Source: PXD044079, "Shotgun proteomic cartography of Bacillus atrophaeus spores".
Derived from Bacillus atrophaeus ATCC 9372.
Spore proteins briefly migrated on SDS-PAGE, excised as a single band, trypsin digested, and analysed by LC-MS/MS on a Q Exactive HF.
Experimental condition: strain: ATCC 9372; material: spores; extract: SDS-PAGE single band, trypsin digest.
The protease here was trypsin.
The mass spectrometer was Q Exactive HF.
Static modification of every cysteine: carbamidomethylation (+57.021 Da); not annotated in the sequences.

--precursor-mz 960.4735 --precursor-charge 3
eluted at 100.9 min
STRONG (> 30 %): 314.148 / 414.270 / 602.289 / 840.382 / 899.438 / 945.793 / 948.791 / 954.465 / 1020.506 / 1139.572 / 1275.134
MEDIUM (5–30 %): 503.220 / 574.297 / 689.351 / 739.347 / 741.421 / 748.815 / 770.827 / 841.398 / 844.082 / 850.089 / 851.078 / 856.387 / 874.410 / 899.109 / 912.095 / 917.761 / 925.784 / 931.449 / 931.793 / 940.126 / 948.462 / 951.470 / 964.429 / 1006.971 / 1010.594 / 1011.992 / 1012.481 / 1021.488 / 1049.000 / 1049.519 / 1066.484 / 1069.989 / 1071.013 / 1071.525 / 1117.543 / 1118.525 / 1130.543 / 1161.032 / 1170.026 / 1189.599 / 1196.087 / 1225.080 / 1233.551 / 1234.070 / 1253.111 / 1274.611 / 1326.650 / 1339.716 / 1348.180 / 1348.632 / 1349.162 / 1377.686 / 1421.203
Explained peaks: [(314.148, "b_3-H2O"), (414.270, "y_4"), (503.220, "b_6"), (574.297, "a_7"), (602.289, "b_7"), (689.351, "y_13++"), (739.347, "b_8"), (741.421, "y_7"), (840.382, "b_9"), (899.109, "y_26+++"), (899.438, "y_26+++ M+1"), (931.449, "y_27+++"), (954.465, "parent-H2O+++"), (1010.594, "y_10"), (1011.992, "y_19-NH3++"), (1020.506, "y_19++"), (1066.484, "b_11"), (1069.989, "b_21++"), (1071.013, "y_20++"), (1071.525, "y_20++ M+1"), (1130.543, "y_21-H2O++"), (1139.572, "y_21++"), (1161.032, "b_23-NH3++"), (1225.080, "b_24-NH3++"), (1233.551, "b_24++"), (1274.611, "y_25++"), (1348.180, "y_26++"), (1377.686, "y_13")]
Top candidate: SPFGGGVHTPELHADSLEGLVAQQPGLK with a calcium ion in place of two protons (+37.947 Da) (unlocalised) (prob. 0.40)
Measured neutral mass: 2878.399 Da